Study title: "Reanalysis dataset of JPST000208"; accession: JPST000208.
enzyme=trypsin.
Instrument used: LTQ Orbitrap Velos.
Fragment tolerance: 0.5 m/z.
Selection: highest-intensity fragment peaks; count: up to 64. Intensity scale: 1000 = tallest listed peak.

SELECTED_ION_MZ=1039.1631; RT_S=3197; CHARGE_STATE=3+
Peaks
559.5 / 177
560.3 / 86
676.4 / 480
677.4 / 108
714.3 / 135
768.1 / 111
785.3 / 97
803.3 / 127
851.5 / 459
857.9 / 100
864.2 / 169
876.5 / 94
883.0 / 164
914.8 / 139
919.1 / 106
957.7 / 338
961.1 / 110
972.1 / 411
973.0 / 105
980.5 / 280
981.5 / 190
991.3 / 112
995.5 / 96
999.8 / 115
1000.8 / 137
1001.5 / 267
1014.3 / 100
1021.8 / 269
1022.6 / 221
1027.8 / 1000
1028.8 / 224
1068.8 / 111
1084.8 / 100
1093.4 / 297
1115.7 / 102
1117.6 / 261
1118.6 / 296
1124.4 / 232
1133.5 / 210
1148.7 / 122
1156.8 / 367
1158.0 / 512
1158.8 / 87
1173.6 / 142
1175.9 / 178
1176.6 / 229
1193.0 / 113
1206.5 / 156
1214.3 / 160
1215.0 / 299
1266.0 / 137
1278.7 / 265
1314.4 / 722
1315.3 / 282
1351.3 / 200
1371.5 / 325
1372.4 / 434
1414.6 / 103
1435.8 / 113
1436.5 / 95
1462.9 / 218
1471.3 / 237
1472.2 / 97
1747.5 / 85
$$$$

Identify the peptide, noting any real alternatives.
NMKDAKDKLESEMEDAYHEHQANLLR (confidence 99%)

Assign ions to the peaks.
559.5  y9²⁺
676.4  y11²⁺
714.3  y6
785.3  b7-H2O
803.3  b7
851.5  y7
864.2  y14²⁺
883.0  b15²⁺
957.7  y24³⁺
972.1  y16²⁺
980.5  y8
981.5  y8 M+1
999.8  b17²⁺
1068.8  b18²⁺
1093.4  y18²⁺
1117.6  y9
1133.5  b19²⁺
1156.8  y19²⁺
1173.6  b10
1215.0  y20²⁺
1266.0  b21²⁺
1278.7  y21²⁺
1314.4  y22²⁺
1371.5  y23²⁺
1414.6  b24²⁺
1435.8  y24²⁺
1471.3  b25²⁺

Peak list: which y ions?
y6, y7, y8, y9, y11, y14, y16, y18, y19, y20, y21, y22, y23 and y24.